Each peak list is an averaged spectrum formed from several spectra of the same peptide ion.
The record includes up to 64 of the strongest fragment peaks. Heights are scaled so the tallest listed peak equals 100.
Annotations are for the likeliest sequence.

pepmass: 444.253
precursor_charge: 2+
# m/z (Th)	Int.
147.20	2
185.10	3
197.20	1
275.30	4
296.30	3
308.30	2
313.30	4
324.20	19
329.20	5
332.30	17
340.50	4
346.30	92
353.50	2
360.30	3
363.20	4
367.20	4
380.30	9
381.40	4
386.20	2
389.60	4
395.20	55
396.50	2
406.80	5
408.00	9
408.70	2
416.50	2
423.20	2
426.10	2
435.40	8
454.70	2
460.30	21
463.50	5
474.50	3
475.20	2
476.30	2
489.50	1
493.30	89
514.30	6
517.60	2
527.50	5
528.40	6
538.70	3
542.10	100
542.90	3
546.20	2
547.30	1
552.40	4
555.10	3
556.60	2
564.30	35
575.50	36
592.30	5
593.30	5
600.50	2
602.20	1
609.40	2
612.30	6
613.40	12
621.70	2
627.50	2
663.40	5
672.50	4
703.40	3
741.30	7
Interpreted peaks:
y1 +K: 147.20
y2 +Q: 275.30
y3 +A: 346.30
y4 +F: 493.30
y5 +A: 564.30
y6 +V: 663.40
y6++: 332.30
b3 +E[Glu->pyro-Glu]IV: 324.20
b4 +A: 395.20
b6 +FA: 613.40
y3-NH3: 329.20
y4-NH3: 476.30
a3: 296.30
a4: 367.20
a5: 514.30
Putative IDs:
1. E[Glu->pyro-Glu]IVAFAQK - 0.99
Modifications: cyclisation to pyroglutamate on E1
Calculated monoisotopic mass: 886.4913 Da
Bond coverage: 6 of 7
From protein: Large ribosomal subunit protein eL31 (rpl31, Q9URX6)
Order taken from the database: E1-I2

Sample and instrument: The material is from Schizosaccharomyces pombe. The method of fragmentation was CID. Expect fragment mass errors of up to 0.5 m/z.